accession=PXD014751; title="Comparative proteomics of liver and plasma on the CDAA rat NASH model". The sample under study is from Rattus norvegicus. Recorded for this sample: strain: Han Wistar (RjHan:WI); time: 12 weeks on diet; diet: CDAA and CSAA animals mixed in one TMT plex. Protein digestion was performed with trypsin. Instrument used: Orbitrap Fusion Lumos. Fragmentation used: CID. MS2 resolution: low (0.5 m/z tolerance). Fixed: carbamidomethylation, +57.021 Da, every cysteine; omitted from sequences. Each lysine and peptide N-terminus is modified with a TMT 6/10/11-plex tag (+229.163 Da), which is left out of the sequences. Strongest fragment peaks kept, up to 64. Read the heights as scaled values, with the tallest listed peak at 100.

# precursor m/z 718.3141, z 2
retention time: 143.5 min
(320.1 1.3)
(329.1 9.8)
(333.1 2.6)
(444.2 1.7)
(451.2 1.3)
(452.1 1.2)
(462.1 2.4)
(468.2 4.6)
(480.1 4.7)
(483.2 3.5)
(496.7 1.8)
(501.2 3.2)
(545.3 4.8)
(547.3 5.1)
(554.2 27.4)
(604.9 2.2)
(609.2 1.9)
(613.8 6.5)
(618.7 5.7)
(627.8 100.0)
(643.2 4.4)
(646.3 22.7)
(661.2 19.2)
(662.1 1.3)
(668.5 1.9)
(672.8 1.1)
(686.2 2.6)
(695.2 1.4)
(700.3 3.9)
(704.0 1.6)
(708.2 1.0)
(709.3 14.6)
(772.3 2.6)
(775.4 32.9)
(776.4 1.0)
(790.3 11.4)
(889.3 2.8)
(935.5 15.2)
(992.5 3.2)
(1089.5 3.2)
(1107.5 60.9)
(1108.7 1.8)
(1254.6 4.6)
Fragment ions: y2 +FY at 329.1, y3 +D at 444.2, y4 +G at 501.2, y5 +C at 661.2, y6 +E at 790.3, y7 +V at 889.3, b3 +TSE at 547.3, b4 +V at 646.3, b5 +E at 775.4, b6 +C at 935.5, b7 +G at 992.5, b8 +D at 1107.5, b9 +F at 1254.6, y4-H2O at 483.2, y5-H2O at 643.2, y6-H2O at 772.3, b8-H2O at 1089.5, precursor-H2O++ at 709.3, y5 iso1 at 662.1, b5 iso1 at 776.4, b8 iso1 at 1108.7
Leading candidate: TSEVECGDFY, 99%
Mods: only the fixed ones
Molecular formula: C59[13C]4H91N12[15N]O23S
Precursor mass error: -2.8 ppm
Share of listed intensity explained: 55%
Cleavages seen: 7 of 9
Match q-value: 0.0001
Protein's organism: Rattus norvegicus
Peptide ends: one end was not made by the enzyme
Order not shown by the fragments: T1-E3